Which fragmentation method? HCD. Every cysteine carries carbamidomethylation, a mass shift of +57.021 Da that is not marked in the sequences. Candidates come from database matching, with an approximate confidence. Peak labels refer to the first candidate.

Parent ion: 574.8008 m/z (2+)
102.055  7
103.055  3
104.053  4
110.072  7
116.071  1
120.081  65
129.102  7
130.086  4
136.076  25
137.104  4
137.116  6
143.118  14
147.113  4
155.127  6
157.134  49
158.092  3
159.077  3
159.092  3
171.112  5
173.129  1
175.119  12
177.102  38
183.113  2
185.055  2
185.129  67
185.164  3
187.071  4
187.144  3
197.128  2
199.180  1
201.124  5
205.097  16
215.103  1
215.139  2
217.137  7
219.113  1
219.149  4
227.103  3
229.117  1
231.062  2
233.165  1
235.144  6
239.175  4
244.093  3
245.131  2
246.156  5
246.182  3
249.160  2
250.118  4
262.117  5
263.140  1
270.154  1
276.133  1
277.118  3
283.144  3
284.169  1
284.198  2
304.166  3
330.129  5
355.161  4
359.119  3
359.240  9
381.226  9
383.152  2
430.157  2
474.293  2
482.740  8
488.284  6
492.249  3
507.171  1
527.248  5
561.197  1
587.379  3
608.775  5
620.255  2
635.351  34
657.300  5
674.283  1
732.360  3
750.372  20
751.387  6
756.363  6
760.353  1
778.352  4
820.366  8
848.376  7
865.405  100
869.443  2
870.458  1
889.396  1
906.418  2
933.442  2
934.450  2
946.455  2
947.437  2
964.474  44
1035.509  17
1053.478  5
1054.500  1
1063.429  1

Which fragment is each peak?
175.119 y1 +R, 246.156 y2 +A, 359.240 y3 +L, 488.284 y4 +E, 635.351 y5 +F, 750.372 y6 +D, 865.405 y7 +N(deam), 964.474 y8 +V, 482.740 y8++, 1035.509 y9 +A, 185.129 b2 +LA, 284.198 b3 +V, 158.092 y1-NH3, 848.376 y7-NH3, 946.455 y8-H2O, 157.134 a2, 143.118 int. AV-CO, 171.112 int. AV, 215.103 int. VN(deam), 231.062 int. N(deam)D, 277.118 int. FE, 330.129 int. VN(deam)D, 507.171 int. N(deam)DFE, 102.055 Imm-E, 120.081 Imm-F

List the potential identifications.
LAVN(deam)DFELAR
ID confidence: secure, 99%

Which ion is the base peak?
At m/z 865.405 the ion is y7, which denotes the last 7 residues (NDFELAR), charge 1+.

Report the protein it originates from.
Peptidyl-prolyl cis-trans isomerase FKBP4 (FKBP4, Q02790), residues 364 to 373.